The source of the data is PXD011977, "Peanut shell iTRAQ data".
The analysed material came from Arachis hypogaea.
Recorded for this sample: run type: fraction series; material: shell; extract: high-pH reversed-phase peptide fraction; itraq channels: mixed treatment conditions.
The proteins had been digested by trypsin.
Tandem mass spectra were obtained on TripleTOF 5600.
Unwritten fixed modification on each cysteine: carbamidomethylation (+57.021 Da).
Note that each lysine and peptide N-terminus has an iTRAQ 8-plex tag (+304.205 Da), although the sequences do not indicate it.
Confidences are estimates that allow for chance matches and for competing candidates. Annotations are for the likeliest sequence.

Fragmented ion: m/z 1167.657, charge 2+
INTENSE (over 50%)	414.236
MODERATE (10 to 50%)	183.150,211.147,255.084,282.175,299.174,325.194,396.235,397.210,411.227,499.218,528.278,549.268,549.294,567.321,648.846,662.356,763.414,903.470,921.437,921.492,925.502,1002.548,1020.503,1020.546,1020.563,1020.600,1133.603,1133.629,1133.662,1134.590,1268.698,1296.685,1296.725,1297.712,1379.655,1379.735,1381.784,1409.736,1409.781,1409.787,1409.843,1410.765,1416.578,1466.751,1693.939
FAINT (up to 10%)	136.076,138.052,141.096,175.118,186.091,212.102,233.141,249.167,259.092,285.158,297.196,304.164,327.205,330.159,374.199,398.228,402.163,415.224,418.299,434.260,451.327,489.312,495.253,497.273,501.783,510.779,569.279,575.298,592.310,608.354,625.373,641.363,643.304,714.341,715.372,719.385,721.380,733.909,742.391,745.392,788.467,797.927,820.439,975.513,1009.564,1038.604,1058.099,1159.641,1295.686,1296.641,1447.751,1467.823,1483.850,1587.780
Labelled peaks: y4 = 414.236, y5 +N = 528.278, y6 +L = 641.363, y9 +GQV = 925.502, y10 +I = 1038.604, b1 +E = 434.260, b3 +DL = 662.356, b4 +T = 763.414, b5 +G = 820.439, b6 +T = 921.492, b7 +V = 1020.546, b8 +L = 1133.629, b9 +Y = 1296.685, b10 +I = 1409.781, b13 +GQV = 1693.939, y3-H2O = 299.174, y4-NH3 = 397.210, y12-NH3 = 1297.712, b4-H2O = 745.392, b6-H2O = 903.470, b7-H2O = 1002.548, a9 = 1268.698, a10 = 1381.784, internal GQV = 285.158, internal VLN = 327.205, Y immonium = 136.076
Shortlist:
1. EDLTGTVLYIGQVLNPLAN (99%)
Formula: C98[13C]7H172N25[15N]O33 | Explained intensity: 36% | Backbone bonds with an ion: 12 of 18 | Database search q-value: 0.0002 | Protein: Serpin domain-containing protein (Ahy_A08g037862, A0A445BS04) | Location: 371-389 | Taxon: Arachis hypogaea | Residues whose order the peaks leave open: D2-L3, G11-V13, P16-N19